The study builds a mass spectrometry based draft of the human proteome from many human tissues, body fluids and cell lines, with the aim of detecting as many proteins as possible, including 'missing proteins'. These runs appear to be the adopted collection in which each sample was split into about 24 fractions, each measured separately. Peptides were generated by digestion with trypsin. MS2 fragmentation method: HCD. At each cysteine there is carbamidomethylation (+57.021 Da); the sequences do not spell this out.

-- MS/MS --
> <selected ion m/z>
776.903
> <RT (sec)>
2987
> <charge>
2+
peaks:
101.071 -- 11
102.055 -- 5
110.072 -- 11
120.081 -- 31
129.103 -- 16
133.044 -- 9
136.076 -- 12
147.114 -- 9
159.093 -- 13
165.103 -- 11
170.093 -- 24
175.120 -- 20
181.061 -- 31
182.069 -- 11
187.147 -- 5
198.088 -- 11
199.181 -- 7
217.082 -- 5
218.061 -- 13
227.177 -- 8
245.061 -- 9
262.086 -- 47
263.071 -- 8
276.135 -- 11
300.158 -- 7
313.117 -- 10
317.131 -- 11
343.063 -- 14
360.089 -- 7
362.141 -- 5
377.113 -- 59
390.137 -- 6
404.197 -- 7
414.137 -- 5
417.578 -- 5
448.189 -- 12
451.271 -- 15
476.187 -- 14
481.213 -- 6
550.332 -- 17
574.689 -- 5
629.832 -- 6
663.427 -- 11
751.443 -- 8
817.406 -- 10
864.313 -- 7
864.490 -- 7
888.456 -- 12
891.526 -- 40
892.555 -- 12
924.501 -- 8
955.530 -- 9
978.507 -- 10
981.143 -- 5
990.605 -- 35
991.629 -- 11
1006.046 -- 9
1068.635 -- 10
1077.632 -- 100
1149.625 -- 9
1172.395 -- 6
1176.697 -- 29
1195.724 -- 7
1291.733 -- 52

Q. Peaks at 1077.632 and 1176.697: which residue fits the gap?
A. The difference is 99.065, which corresponds to valine (V), residue mass 99.068.

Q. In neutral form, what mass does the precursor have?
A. In daltons, 1551.791, from (m/z − 1.00728) × 2.

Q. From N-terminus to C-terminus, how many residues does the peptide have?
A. The peptide has 13 residues.

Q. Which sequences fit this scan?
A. NM[+15.9949]DVSVDLIVYLR
Chance of being right: 99%

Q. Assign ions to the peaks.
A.
175.120,y1
451.271,y3
550.332,y4
663.427,y5
891.526,y7
990.605,y8
1077.632,y9
1176.697,y10
1291.733,y11
262.086,b2
377.113,b3
476.187,b4
198.088,b2-CH4SO
245.061,b2-NH3
313.117,b3-CH4SO
360.089,b3-NH3
448.189,a4
199.181,internal LI-CO
227.177,internal LI
263.071,internal M[+15.9949]D
362.141,internal M[+15.9949]DV
136.076,immonium Y

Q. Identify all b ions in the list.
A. b2, b3 and b4.

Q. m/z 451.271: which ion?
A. m/z 451.271: y3, the last 3 residues (YLR), charge 1+.

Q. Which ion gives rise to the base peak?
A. mz=1077.632; ion=y9; description=the last 9 residues (SVDLIVYLR), charge 1+

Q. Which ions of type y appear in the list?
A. y1, y3, y4, y5, y7, y8, y9, y10 and y11.